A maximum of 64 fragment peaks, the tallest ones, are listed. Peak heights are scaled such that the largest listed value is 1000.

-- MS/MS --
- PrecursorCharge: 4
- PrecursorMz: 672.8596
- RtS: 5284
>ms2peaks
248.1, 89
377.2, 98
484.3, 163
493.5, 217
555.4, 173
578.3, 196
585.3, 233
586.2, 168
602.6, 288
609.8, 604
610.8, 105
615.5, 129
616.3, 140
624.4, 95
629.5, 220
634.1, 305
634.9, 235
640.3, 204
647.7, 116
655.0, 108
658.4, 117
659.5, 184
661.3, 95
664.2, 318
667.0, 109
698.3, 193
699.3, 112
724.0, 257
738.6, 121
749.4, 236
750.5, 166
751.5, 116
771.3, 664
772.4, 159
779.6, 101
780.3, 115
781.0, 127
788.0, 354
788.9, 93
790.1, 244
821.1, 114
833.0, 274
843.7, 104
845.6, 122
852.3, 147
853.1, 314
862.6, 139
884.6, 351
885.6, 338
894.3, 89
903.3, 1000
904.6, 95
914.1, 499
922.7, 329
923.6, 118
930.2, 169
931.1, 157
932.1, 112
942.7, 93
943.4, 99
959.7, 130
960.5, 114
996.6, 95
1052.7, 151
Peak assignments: 585.3 [y4], 698.3 [y5 +L], 960.5 [y7 +DF], 659.5 [y8 2+ +K[+229.1629]], 724.0 [y9 2+ +E], 788.0 [y10 2+ +Q], 903.3 [y12 2+ +TE], 959.7 [y13 2+ +I], 555.4 [b3 +[+229.1629]-DPL], 771.3 [b5 +SE], 884.6 [b6 +I], 922.7 [b12 2+], 1052.7 [b14 2+ +FL], 943.4 [y7-NH3], 624.4 [b4-H2O], 699.3 [y5 iso1], 772.4 [b5 iso1]
Candidate: [+229.1629]-DPLSEITEQEK[+229.1629]DFLWSHR
Confidence: 99%
Close rivals: nothing close
Calculated mass: 2687.3961 Da
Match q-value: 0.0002
Protein match: Phosphatidylinositol 4,5-bisphosphate 3-kinase catalytic subunit alpha isoform (Pik3ca, P42337)
Location: 538-555
Species: Mus musculus
Observed mass: 2687.409 Da

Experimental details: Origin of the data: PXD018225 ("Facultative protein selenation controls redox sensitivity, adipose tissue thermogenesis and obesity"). Sample species: Mus musculus. The digest was prepared with trypsin. Acquired on LTQ Orbitrap Velos with CID. The fragment scans are low resolution (about ±0.5 m/z).